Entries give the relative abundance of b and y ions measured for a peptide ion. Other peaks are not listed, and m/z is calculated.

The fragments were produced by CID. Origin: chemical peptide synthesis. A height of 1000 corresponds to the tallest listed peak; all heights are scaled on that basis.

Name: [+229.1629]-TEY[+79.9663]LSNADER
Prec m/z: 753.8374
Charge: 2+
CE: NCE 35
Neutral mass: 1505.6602
| m/z | INTENSITY | assignment |
| ---: | ---: | ---: |
| 304.162 | 940 | y2 |
| 331.218 | 40 | b1 |
| 419.188 | 60 | y3 |
| 460.260 | 80 | b2 |
| 490.226 | 60 | y4 |
| 588.732 | 20 | y9++ |
| 604.269 | 40 | y5 |
| 691.301 | 100 | y6 |
| 703.290 | 50 | b3 |
| 804.385 | 30 | y7 |
| 816.374 | 80 | b4 |
| 903.406 | 30 | b5 |
| 1017.449 | 90 | b6 |
| 1047.414 | 110 | y8 |
| 1088.486 | 120 | b7 |
| 1176.457 | 30 | y9 |
| 1203.513 | 1000 | b8 |
| 1332.556 | 130 | b9 |

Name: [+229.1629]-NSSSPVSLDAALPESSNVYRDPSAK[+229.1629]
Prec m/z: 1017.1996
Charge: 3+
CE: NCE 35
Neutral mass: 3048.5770
| m/z | INTENSITY | assignment |
| ---: | ---: | ---: |
| 316.202 | 10 | y4++ |
| 344.213 | 30 | b1 |
| 376.276 | 60 | y1 |
| 431.245 | 40 | b2 |
| 447.313 | 30 | y2 |
| 518.277 | 50 | b3 |
| 534.345 | 20 | y3 |
| 582.832 | 10 | y8++ |
| 605.309 | 140 | b4 |
| 631.398 | 640 | y4 |
| 639.854 | 20 | y9++ |
| 683.370 | 10 | y10++ |
| 726.886 | 150 | y11++ |
| 746.425 | 30 | y5 |
| 801.430 | 130 | b6 |
| 839.934 | 170 | y13++ |
| 888.462 | 60 | b7 |
| 896.476 | 100 | y14++ |
| 902.526 | 10 | y6 |
| 931.994 | 40 | y15++ |
| 967.513 | 550 | y16++ |
| 1001.547 | 40 | b8 |
| 1065.589 | 20 | y7 |
| 1081.568 | 20 | y18++ |
| 1116.573 | 280 | b9 |
| 1125.084 | 50 | y19++ |
| 1152.587 | 40 | b20++ |
| 1164.657 | 10 | y8 |
| 1174.618 | 30 | y20++ |
| 1187.611 | 40 | b10 |
| 1210.101 | 1000 | b21++ |
| 1223.145 | 190 | y21++ |
| 1258.648 | 110 | b11 |
| 1266.661 | 50 | y22++ |
| 1302.143 | 10 | b23++ |
| 1310.177 | 60 | y23++ |
| 1337.661 | 40 | b24++ |
| 1353.693 | 60 | y24++ |
| 1365.732 | 10 | y10 |
| 1371.732 | 140 | b12 |
| 1452.764 | 30 | y11 |
| 1597.827 | 20 | b14 |
| 1678.860 | 140 | y13 |
| 1791.944 | 10 | y14 |

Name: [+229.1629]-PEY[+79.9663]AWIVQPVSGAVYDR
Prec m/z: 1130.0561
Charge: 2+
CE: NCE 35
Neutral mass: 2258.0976
| m/z | INTENSITY | assignment |
| ---: | ---: | ---: |
| 433.722 | 100 | y8++ |
| 453.209 | 70 | y3 |
| 456.266 | 140 | b2 |
| 546.278 | 60 | y10++ |
| 552.278 | 70 | y4 |
| 623.315 | 70 | y5 |
| 652.354 | 10 | y12++ |
| 680.336 | 100 | y6 |
| 699.295 | 160 | b3 |
| 745.394 | 60 | y13++ |
| 767.368 | 190 | y7 |
| 770.332 | 290 | b4 |
| 780.912 | 170 | y14++ |
| 866.437 | 170 | y8 |
| 902.427 | 100 | y15++ |
| 956.412 | 360 | b5 |
| 963.489 | 1000 | y9 |
| 966.948 | 140 | y16++ |
| 1069.496 | 850 | b6 |
| 1091.548 | 810 | y10 |
| 1168.564 | 720 | b7 |
| 1190.616 | 520 | y11 |
| 1296.623 | 650 | b8 |
| 1303.700 | 300 | y12 |
| 1393.675 | 40 | b9 |
| 1489.780 | 150 | y13 |
| 1492.744 | 130 | b10 |
| 1560.817 | 80 | y14 |
| 1579.776 | 20 | b11 |
| 1636.797 | 30 | b12 |
| 1707.834 | 40 | b13 |
| 1803.847 | 100 | y15 |
| 1806.903 | 60 | b14 |
| 1932.889 | 60 | y16 |
| 1969.966 | 50 | b15 |

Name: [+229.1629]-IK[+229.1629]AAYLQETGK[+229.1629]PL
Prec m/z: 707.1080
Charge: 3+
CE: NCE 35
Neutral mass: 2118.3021
| m/z | INTENSITY | assignment |
| ---: | ---: | ---: |
| 229.155 | 61 | y2 |
| 343.254 | 61 | b1 |
| 350.760 | 61 | b2++ |
| 372.744 | 30 | y5++ |
| 386.278 | 121 | b3++ |
| 421.797 | 333 | b4++ |
| 437.266 | 61 | y6++ |
| 503.328 | 606 | b5++ |
| 557.837 | 30 | y8++ |
| 559.871 | 455 | b6++ |
| 586.413 | 91 | y3 |
| 623.900 | 909 | b7++ |
| 643.434 | 364 | y4 |
| 674.887 | 151 | y10++ |
| 688.421 | 1000 | b8++ |
| 700.512 | 30 | b2 |
| 738.945 | 364 | b9++ |
| 744.482 | 485 | y5 |
| 767.456 | 151 | b10++ |
| 771.549 | 30 | b3 |
| 842.586 | 91 | b4 |
| 873.524 | 333 | y6 |
| 889.035 | 121 | y12++ |
| 946.085 | 636 | b11++ |
| 1001.583 | 151 | y7 |
| 1005.650 | 91 | b5 |
| 1114.667 | 91 | y8 |
| 1118.734 | 91 | b6 |
| 1246.792 | 30 | b7 |
| 1277.730 | 61 | y9 |

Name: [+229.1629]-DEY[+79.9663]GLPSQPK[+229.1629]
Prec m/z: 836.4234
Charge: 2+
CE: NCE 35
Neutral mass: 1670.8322
| m/z | INTENSITY | assignment |
| ---: | ---: | ---: |
| 345.197 | 190 | b1 |
| 376.276 | 140 | y1 |
| 393.240 | 10 | y5++ |
| 473.328 | 970 | y2 |
| 474.240 | 250 | b2 |
| 601.387 | 80 | y3 |
| 664.328 | 20 | y9++ |
| 688.419 | 70 | y4 |
| 717.269 | 80 | b3 |
| 774.291 | 180 | b4 |
| 785.472 | 1000 | y5 |
| 887.375 | 880 | b5 |
| 898.556 | 20 | y6 |
| 955.577 | 90 | y7 |
| 984.428 | 50 | b6 |
| 1071.460 | 50 | b7 |
| 1198.607 | 130 | y8 |
| 1199.518 | 280 | b8 |
| 1296.571 | 20 | b9 |
| 1327.650 | 30 | y9 |

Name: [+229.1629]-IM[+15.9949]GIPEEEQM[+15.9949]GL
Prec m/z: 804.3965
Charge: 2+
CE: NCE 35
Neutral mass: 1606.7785
| m/z | INTENSITY | assignment |
| ---: | ---: | ---: |
| 336.159 | 40 | y3 |
| 343.254 | 10 | b1 |
| 464.217 | 30 | y4 |
| 490.290 | 20 | b2 |
| 593.260 | 30 | y5 |
| 660.395 | 1000 | b4 |
| 722.303 | 40 | y6 |
| 886.491 | 90 | b6 |
| 948.398 | 800 | y8 |
| 1015.533 | 100 | b7 |
| 1118.503 | 10 | y10 |
| 1144.576 | 90 | b8 |
| 1265.539 | 20 | y11 |
| 1272.634 | 80 | b9 |

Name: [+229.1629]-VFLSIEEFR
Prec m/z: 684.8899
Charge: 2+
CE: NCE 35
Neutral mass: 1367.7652
| m/z | INTENSITY | assignment |
| ---: | ---: | ---: |
| 322.187 | 920 | y2 |
| 329.239 | 300 | b1 |
| 451.230 | 290 | y3 |
| 476.307 | 230 | b2 |
| 580.273 | 50 | y4 |
| 589.391 | 240 | b3 |
| 693.357 | 40 | y5 |
| 780.389 | 220 | y6 |
| 789.507 | 170 | b5 |
| 893.473 | 170 | y7 |
| 918.550 | 500 | b6 |
| 1040.541 | 580 | y8 |
| 1047.592 | 1000 | b7 |
| 1194.661 | 120 | b8 |

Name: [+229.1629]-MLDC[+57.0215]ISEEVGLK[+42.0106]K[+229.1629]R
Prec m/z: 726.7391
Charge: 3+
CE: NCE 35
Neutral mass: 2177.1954
| m/z | INTENSITY | assignment |
| ---: | ---: | ---: |
| 351.745 | 10 | y3++ |
| 361.211 | 140 | b1 |
| 408.287 | 20 | y4++ |
| 436.798 | 50 | y5++ |
| 474.295 | 130 | b2 |
| 486.332 | 300 | y6++ |
| 532.377 | 40 | y2 |
| 550.853 | 180 | y7++ |
| 589.322 | 590 | b3 |
| 615.374 | 70 | y8++ |
| 658.890 | 160 | y9++ |
| 702.482 | 110 | y3 |
| 715.432 | 80 | y10++ |
| 749.352 | 150 | b4 |
| 795.448 | 1000 | y11++ |
| 815.566 | 90 | y4 |
| 823.920 | 30 | b12++ |
| 852.961 | 290 | y12++ |
| 862.436 | 180 | b5 |
| 872.588 | 180 | y5 |
| 909.503 | 400 | y13++ |
| 949.468 | 80 | b6 |
| 971.656 | 70 | y6 |
| 1002.549 | 460 | b13++ |
| 1078.511 | 130 | b7 |
| 1100.699 | 40 | y7 |
| 1207.554 | 160 | b8 |
| 1229.741 | 20 | y8 |
| 1306.622 | 30 | b9 |
| 1316.774 | 50 | y9 |
| 1363.644 | 30 | b10 |
| 1476.728 | 20 | b11 |
| 1646.833 | 10 | b12 |

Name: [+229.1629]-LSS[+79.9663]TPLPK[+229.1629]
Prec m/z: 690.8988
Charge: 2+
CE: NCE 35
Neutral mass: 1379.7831
| m/z | INTENSITY | assignment |
| ---: | ---: | ---: |
| 342.236 | 30 | y4++ |
| 343.254 | 220 | b1 |
| 376.276 | 200 | y1 |
| 430.286 | 170 | b2 |
| 473.328 | 1000 | y2 |
| 586.413 | 50 | y3 |
| 597.285 | 440 | b3 |
| 683.465 | 370 | y4 |
| 784.513 | 650 | y5 |
| 795.385 | 20 | b5 |
| 908.469 | 330 | b6 |
| 951.511 | 50 | y6 |
| 1005.522 | 40 | b7 |
| 1038.543 | 30 | y7 |